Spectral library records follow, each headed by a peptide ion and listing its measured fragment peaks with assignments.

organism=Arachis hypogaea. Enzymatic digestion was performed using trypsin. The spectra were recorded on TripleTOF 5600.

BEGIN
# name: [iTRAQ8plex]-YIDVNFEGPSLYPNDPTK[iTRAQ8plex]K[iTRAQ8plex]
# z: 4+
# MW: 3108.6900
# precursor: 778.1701
#MZ | RA | assignment
136.0763 | 148 | immonium Y
139.0884 | 83 | 
143.1062 | 75 | 
145.1047 | 115 | 
147.1095 | 74 | 
157.0971 | 81 | 
167.0824 | 116 | 
185.0934 | 74 | 
201.1828 | 267 | 
203.1838 | 91 | 
205.1931 | 80 | 
219.1942 | 156 | 
221.1974 | 72 | 
224.1027 | 178 | 
242.1153 | 101 | 
280.1663 | 100 | 
298.1722 | 69 | internal-PSL
305.2083 | 165 | cleaved tag
327.1312 | 122 | 
440.2823 | 75 | a1
451.3150 | 209 | y1
468.2699 | 524 | b1
581.3441 | 145 | 
581.3641 | 179 | b2
696.3818 | 999 | b3
795.4305 | 92 | 
795.4548 | 155 | b4
795.4827 | 86 | 
909.4918 | 332 | b5
909.5203 | 133 | 
910.4643 | 91 | 
1056.5520 | 88 | b6
1081.6831 | 79 | 
1081.7150 | 318 | y4
1103.6208 | 123 | 
1185.5740 | 102 | 
1185.6012 | 75 | b7
1242.6094 | 99 | b8
1407.8260 | 368 | 
1407.8483 | 70 | y7
END
P(correct): 0.99

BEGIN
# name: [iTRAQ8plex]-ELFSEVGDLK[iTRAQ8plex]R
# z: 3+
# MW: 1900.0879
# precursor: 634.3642
#MZ | RA | assignment
110.0724 | 223 | 
136.0772 | 214 | 
141.0984 | 229 | 
143.1023 | 257 | 
145.1030 | 340 | 
147.1093 | 162 | 
159.1027 | 143 | 
161.1105 | 159 | 
163.1122 | 142 | 
165.1170 | 101 | 
175.1198 | 324 | y1
201.1232 | 108 | 
201.1835 | 892 | 
203.1851 | 225 | 
215.1418 | 156 | 
219.1936 | 453 | 
221.1958 | 122 | 
305.2136 | 245 | cleaved tag
323.2205 | 122 | 
406.2641 | 103 | a1
434.2465 | 549 | 
434.2613 | 450 | b1
451.3188 | 282 | 
547.3275 | 252 | 
547.3453 | 208 | b2
604.3469 | 99 | y8++
694.3922 | 136 | 
720.4864 | 129 | 
720.5072 | 212 | y3
720.5226 | 109 | 
763.4170 | 109 | b4-H2O
798.9502 | 109 | 
799.4502 | 159 | 
892.5385 | 133 | y5
892.5768 | 109 | 
991.6204 | 194 | y6
1181.5853 | 97 | b8
1207.6993 | 122 | y8
1682.9047 | 96 | 
1901.0861 | 999 | 
END
P(correct): 0.99

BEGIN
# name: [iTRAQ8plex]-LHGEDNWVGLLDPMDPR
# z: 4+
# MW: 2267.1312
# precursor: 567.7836
#MZ | RA | assignment
110.0730 | 91 | immonium H
130.0626 | 116 | 
132.0806 | 71 | 
136.0778 | 90 | 
140.0829 | 68 | 
143.1112 | 125 | 
145.1004 | 90 | 
159.0925 | 229 | immonium W
169.0872 | 79 | 
175.1197 | 230 | y1
185.1149 | 77 | 
201.1171 | 79 | 
201.1842 | 85 | 
213.0922 | 90 | 
219.1927 | 136 | 
255.1459 | 125 | y2-NH3
259.0888 | 68 | 
259.1036 | 90 | 
272.1735 | 999 | y2
281.1909 | 90 | 
305.2133 | 105 | cleaved tag
344.1271 | 124 | internal-DPM
418.2834 | 148 | 
418.3061 | 265 | 
428.7223 | 79 | b5++
433.2586 | 79 | 
451.3025 | 101 | 
556.7888 | 79 | y10++
564.8017 | 159 | 
565.2830 | 92 | 
578.7946 | 70 | b7++
580.3373 | 101 | 
612.3770 | 68 | b3
615.2876 | 126 | y5
856.4454 | 79 | b5
925.4487 | 71 | 
970.4884 | 170 | b6
970.4976 | 350 | 
1139.5481 | 82 | b7-NH3
1312.6448 | 127 | b9
END
P(correct): 0.99

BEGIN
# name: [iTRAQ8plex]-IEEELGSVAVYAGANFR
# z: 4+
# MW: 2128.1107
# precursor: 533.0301
#MZ | RA | assignment
102.0564 | 160 | 
136.0753 | 857 | immonium Y
141.1001 | 108 | 
147.1075 | 100 | 
158.0927 | 114 | y1-NH3
159.1105 | 109 | 
175.1160 | 228 | y1
219.1926 | 102 | 
226.1199 | 195 | 
241.0818 | 200 | 
244.1268 | 120 | internal-GSV
258.1451 | 108 | 
259.0949 | 190 | 
305.1615 | 136 | y2-NH3
305.2097 | 313 | cleaved tag
305.2114 | 177 | 
315.1720 | 143 | 
322.1878 | 131 | y2
418.2918 | 999 | b1
547.3350 | 554 | b2
564.2627 | 274 | 
564.2780 | 314 | 
564.2931 | 856 | y5
565.3137 | 119 | 
635.3157 | 839 | y6
635.3447 | 167 | 
676.3691 | 465 | b3
676.3972 | 251 | 
798.3712 | 507 | 
798.3990 | 549 | y7
805.3834 | 174 | 
805.4017 | 807 | 
805.4344 | 245 | b4
897.4613 | 268 | y8
918.5080 | 196 | b5
968.4763 | 171 | y9
969.5011 | 109 | 
975.5126 | 120 | b6
1044.5403 | 422 | b7-H2O
1062.5513 | 103 | b7
END
P(correct): 0.99